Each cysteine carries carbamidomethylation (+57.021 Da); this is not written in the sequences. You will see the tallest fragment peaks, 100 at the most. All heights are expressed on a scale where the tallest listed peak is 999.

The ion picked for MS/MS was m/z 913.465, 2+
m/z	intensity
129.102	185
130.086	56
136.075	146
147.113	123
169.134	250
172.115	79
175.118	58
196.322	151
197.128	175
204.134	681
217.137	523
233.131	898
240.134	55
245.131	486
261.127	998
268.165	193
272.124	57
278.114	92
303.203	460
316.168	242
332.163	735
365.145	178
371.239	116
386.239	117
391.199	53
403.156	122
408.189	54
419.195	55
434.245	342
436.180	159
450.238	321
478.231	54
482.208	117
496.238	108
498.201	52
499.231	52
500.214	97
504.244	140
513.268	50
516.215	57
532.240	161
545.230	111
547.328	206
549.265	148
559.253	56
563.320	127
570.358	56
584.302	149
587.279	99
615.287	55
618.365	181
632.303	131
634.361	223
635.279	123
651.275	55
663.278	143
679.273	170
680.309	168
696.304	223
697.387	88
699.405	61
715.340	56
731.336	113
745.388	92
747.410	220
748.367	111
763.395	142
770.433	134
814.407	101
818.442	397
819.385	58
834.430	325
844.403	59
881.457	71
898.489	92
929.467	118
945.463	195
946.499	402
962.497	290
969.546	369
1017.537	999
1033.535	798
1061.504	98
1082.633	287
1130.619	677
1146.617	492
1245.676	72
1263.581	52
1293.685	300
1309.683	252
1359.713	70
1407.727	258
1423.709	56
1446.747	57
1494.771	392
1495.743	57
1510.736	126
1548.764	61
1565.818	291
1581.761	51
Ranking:
  M(+15.99)LASNYLAQAEALMVGK (probable, 95%)
PTMs: oxidation on M1 | Elemental formula: C79H132N20O25S2 | Intensity explained: 59% | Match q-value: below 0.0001
Peak annotations: 129.102: y1-H2O; 130.086: y1-NH3; 136.075: imm Y; 147.113: y1; 197.128: b2-CH4SO; 204.134: y2; 217.137: internal LM-CO; 233.131: a2; 245.131: internal LM; 261.127: b2; 268.165: b3-CH4SO; 272.124: internal AEA; 278.114: internal NY; 303.203: y3; 316.168: internal ALM; 332.163: b3; 365.145: internal SNY; 391.199: a4; 419.195: b4; 434.245: y4; 436.180: internal ASNY; 478.231: internal SNYL; 516.215: b5-NH3; 547.328: y5; 618.365: y6; 632.303: b6-CH4SO; 679.273: b6-NH3; 696.304: b6; 745.388: b7-CH4SO; 747.410: y7; 818.442: y8; 881.457: precursor-CH4SO(2+); 929.467: y9-NH3; 946.499: y9; 1017.537: y10; 1061.504: b10-H2O; 1130.619: y11; 1293.685: y12; 1407.727: y13; 1494.771: y14; 1548.764: y15-NH3

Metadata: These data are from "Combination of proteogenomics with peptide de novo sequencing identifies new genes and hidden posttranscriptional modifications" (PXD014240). Sample: Sordaria macrospora. Sample conditions: strain: R19027 (wild type); genotype: wild type; genome: PRJNA391581; material: mycelium; time: 7 days; medium: BMM liquid medium; method: trypsin digestion, pH 8. Digestion enzyme: trypsin.